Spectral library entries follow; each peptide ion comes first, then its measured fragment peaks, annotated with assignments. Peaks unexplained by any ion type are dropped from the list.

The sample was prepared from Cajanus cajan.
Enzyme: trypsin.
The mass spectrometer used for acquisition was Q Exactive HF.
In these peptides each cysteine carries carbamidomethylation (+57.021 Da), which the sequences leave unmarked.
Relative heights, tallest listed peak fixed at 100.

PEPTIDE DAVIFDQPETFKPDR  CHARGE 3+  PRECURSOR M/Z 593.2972
159.076|37.0 a_2
175.119|25.5 y_1
185.165|11.2 int. VI-CO
187.071|54.7 b_2
199.107|5.4 int. PE-CO
213.087|3.6 int. PD
213.160|4.4 int. VI
227.103|7.1 int. PE
233.165|16.3 int. IF-CO
235.108|5.4 int. FD-CO
244.093|7.4 int. DQ
258.145|4.7 a_3
261.160|10.8 int. IF
263.102|11.2 int. FD
276.171|2.4 int. FK
286.139|30.7 b_3
310.139|2.9 int. PET-H2O
328.150|7.1 int. PET
370.170|3.0 y_3-NH3
376.187|7.0 int. IFD
382.207|4.2 y_6++
387.198|30.3 y_3
391.160|6.8 int. FDQ
475.217|2.5 int. PETF
486.250|4.0 y_8-H2O++
495.256|26.8 y_8++
515.293|11.0 y_4
550.280|16.3 y_9-H2O++
550.774|24.4 y_9-NH3++
603.314|4.9 int. PETFK
616.799|4.4 y_10++
662.362|11.6 y_5
690.333|8.8 y_11++
746.873|2.7 y_12++
763.409|23.3 y_6
874.438|3.1 y_7-H2O
892.452|13.7 y_7
971.492|3.6 y_8-H2O
972.480|4.3 y_8-NH3
989.504|100.0 y_8
1100.536|9.7 y_9-NH3
1117.563|8.5 y_9
1232.590|11.9 y_10
1379.656|2.6 y_11
Chance of being right: 0.99

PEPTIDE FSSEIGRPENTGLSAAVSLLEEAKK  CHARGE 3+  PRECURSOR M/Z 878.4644
147.113|8.6 y_1
159.076|10.4 int. TG
200.139|11.7 int. AK
201.123|7.5 int. LS
207.113|26.7 a_2
217.082|7.4 int. SE
217.097|9.4 b_2-H2O
230.113|9.0 int. SAA
235.108|12.8 b_2
243.134|8.1 int. EI
275.208|9.0 y_2
304.129|11.3 b_3-H2O
346.244|16.6 y_3
433.172|10.5 b_4-H2O
451.182|10.6 b_4
475.287|18.1 y_4
604.332|25.5 y_5
638.301|19.3 b_12++
694.844|8.9 b_13++
717.414|34.8 y_6
729.354|21.2 b_14-H2O++
738.360|8.6 b_14++
738.869|9.4 b_14++ isotope
764.873|8.1 b_15-H2O++
765.374|10.0 b_15-H2O++ isotope
777.388|25.4 b_7
830.497|22.5 y_7
917.530|100.0 y_8
1003.485|12.9 b_9
1016.598|60.6 y_9
1035.564|21.9 y_20++
1087.637|53.9 y_10
1092.102|15.6 y_21++
1117.520|12.3 b_10
1156.621|7.1 y_22++
1158.673|29.3 y_11
1200.150|16.6 y_23++
1218.574|7.8 b_11
1245.705|47.6 y_12
1275.596|38.0 b_12
1360.680|13.1 a_13
1388.674|19.3 b_13
1617.782|12.3 b_16
Chance of being right: 0.99